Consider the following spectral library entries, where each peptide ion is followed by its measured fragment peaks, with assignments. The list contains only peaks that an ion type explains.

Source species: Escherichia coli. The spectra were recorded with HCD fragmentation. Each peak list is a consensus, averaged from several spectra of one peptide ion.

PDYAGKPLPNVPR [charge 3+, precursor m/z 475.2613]
136.076 ... 477 "imm. Y"
175.119 ... 282 "y1"
185.092 ... 268 "a2"
186.124 ... 385 "y3 2+"
197.129 ... 129 "int. VP"
213.087 ... 434 "b2"
255.145 ... 114 "y2-NH3"
257.161 ... 117 "int. AGK"
272.172 ... 153 "y2"
291.672 ... 185 "y5 2+"
376.152 ... 131 "b3"
582.335 ... 835 "y5"
606.349 ... 127 "y11 2+"
663.860 ... 170 "y12 2+"
664.359 ... 193 "y12 2+ 13C"
792.473 ... 1000 "y7"
Posterior probability: 99%